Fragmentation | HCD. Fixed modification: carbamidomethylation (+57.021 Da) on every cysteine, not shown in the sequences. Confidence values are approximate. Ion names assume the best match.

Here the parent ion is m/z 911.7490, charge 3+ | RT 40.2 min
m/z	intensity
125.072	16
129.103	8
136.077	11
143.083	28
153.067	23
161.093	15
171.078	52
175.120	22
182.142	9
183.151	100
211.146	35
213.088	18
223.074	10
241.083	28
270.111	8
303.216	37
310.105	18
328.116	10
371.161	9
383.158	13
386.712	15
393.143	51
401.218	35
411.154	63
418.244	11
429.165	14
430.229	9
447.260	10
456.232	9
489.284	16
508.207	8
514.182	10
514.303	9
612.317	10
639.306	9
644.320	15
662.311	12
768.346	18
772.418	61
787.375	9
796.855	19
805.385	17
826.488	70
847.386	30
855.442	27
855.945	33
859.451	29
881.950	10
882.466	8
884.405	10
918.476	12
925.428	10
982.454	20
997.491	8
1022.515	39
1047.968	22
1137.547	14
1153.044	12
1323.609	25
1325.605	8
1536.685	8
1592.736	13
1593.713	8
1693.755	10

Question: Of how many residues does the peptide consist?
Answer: The peptide is 25 residues long.

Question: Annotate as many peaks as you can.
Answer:
m/z 303.216: y2 +RK
m/z 418.244: y3 +D
m/z 489.284: y4 +A
m/z 772.418: y6 +PW
m/z 386.712: y6^2+
m/z 859.451: y7 +S
m/z 430.229: y7^2+
m/z 1022.515: y8 +Y
m/z 1137.547: y9 +D
m/z 1323.609: y11 +GE
m/z 662.311: y11^2+
m/z 768.346: y13^2+ +PD
m/z 1592.736: y14 +G
m/z 796.855: y14^2+
m/z 1693.755: y15 +T
m/z 847.386: y15^2+
m/z 925.428: y17^2+ +GV
m/z 982.454: y18^2+ +N
m/z 1047.968: y19^2+ +M
m/z 1153.044: y21^2+ +PI
m/z 241.083: b2 +[-17.0265]-QE
m/z 328.116: b3 +S
m/z 429.165: b4 +T
m/z 639.306: b6 +PI
m/z 884.405: b8 +MN
m/z 129.103: y1-18
m/z 401.218: y3-17
m/z 223.074: b2-18
m/z 310.105: b3-18
m/z 411.154: b4-18
m/z 508.207: b5-18
m/z 213.088: a2
m/z 183.151: internal PI-28
m/z 211.146: internal PI
m/z 270.111: internal GPD
m/z 371.161: internal TGPD
m/z 456.232: internal PIMN
m/z 514.182: internal PDGED
m/z 136.077: immonium Y

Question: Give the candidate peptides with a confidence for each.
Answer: [-17.0265]-QESTPIMNGVTGPDGEDYSPWADRK - 0.99

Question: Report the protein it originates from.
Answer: BAR/IMD domain-containing adapter protein 2 (BAIAP2, Q9UQB8), residues 293 to 317.

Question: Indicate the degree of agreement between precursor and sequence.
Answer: Since the calculated m/z is 911.7414, the error works out to +8.3 ppm.

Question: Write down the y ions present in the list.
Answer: y2, y3, y4, y6, y7, y8, y9, y11, y13, y14, y15, y17, y18, y19 and y21.

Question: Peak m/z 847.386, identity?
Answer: Identity of m/z 847.386: y15^2+ - the last 15 residues (TGPDGEDYSPWADRK), charge 2+.